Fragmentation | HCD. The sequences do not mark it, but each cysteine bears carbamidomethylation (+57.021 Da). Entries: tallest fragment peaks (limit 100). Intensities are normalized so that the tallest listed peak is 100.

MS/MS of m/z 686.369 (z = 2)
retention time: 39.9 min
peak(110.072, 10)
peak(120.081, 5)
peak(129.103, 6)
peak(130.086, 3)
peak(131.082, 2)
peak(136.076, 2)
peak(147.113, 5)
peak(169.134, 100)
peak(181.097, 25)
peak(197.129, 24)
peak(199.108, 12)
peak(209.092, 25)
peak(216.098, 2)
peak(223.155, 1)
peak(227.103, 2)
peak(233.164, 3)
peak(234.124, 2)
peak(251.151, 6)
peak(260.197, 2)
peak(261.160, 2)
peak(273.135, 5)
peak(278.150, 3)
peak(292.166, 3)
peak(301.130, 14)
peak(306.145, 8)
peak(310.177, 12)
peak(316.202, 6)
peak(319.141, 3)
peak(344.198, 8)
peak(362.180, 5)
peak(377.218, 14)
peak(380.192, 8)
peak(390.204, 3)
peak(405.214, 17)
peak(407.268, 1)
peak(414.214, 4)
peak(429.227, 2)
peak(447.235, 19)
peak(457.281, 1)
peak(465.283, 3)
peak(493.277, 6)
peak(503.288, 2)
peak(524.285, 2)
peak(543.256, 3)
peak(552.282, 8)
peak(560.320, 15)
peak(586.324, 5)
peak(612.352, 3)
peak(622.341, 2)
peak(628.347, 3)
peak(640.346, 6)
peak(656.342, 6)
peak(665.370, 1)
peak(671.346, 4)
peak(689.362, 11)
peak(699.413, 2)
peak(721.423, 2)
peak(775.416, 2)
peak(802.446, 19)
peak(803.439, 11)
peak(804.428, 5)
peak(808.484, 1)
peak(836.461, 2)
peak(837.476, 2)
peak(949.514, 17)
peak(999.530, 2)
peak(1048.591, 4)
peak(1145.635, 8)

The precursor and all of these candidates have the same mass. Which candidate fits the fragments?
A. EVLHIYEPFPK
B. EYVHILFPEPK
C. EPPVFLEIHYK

EPPVFLEIHYK, option C. Matching b and y ions: 2 for A, 2 for B and 10 for C.

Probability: 99%
Fragment annotation: 110.072 -> Imm-H, 120.081 -> Imm-F, 129.103 -> y1-H2O, 130.086 -> y1-NH3, 136.076 -> Imm-Y, 147.113 -> y1, 199.108 -> a2, 209.092 -> b2-H2O, 227.103 -> b2, 292.166 -> y2-H2O, 306.145 -> b3-H2O, 310.177 -> y2, 344.198 -> int PVF, 362.180 -> int EIH-H2O, 380.192 -> int EIH, 390.204 -> int FLE, 405.214 -> b4-H2O, 414.214 -> int IHY, 429.227 -> y3-H2O, 447.235 -> y3, 457.281 -> int PVFL, 493.277 -> int LEIH, 503.288 -> int FLEI, 543.256 -> int EIHY, 552.282 -> b5-H2O, 560.320 -> y4, 586.324 -> int PVFLE, 665.370 -> b6-H2O, 671.346 -> y5-H2O, 689.362 -> y5, 699.413 -> int PVFLEI, 802.446 -> y6, 949.514 -> y7, 1048.591 -> y8, 1145.635 -> y9